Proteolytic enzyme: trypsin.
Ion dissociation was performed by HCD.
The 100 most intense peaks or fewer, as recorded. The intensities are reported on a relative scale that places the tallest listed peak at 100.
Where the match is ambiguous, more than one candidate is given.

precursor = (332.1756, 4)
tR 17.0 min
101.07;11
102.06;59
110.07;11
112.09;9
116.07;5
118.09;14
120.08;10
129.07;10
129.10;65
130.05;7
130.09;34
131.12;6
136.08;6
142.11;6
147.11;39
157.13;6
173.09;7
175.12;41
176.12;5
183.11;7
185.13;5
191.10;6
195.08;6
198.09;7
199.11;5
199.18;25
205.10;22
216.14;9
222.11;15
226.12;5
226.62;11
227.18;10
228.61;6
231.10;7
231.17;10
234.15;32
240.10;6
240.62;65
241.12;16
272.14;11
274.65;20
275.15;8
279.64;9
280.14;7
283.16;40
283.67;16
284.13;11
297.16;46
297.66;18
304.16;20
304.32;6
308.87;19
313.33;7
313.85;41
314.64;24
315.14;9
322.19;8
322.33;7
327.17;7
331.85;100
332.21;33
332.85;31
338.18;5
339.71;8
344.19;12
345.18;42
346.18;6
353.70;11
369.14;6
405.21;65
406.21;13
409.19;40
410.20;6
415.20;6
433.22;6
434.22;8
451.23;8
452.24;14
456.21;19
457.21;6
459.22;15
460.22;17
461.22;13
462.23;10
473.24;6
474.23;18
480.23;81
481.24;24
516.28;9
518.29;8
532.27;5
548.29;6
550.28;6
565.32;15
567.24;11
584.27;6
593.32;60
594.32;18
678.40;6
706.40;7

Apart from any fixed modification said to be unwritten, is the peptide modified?
None to report.

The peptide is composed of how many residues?
11 residues long.

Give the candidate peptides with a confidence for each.
RDHALLEEQSK, 99%

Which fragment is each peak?
147.11 y1, 234.15 y2, 272.14 b2, 409.19 b3, 205.10 b3^2, 480.23 b4, 240.62 b4^2, 593.32 b5, 297.16 b5^2, 706.40 b6, 353.70 b6^2, 129.10 y1-H2O, 130.09 y1-NH3, 216.14 y2-H2O, 344.19 y3-H2O, 345.18 y3-NH3, 173.09 y3-NH3^2, 473.24 y4-H2O, 474.23 b8-NH3^2, 452.24 a4, 565.32 a5, 678.40 a6, 322.19 internal-HAL, 101.07 Q immonium, 102.06 E immonium, 110.07 H immonium, 112.09 R-NH3 immonium, 241.12 b4^2 M+1, 297.66 b5^2 M+1, 346.18 y3-NH3 M+1, 410.20 b3 M+1, 481.24 b4 M+1, 594.32 b5 M+1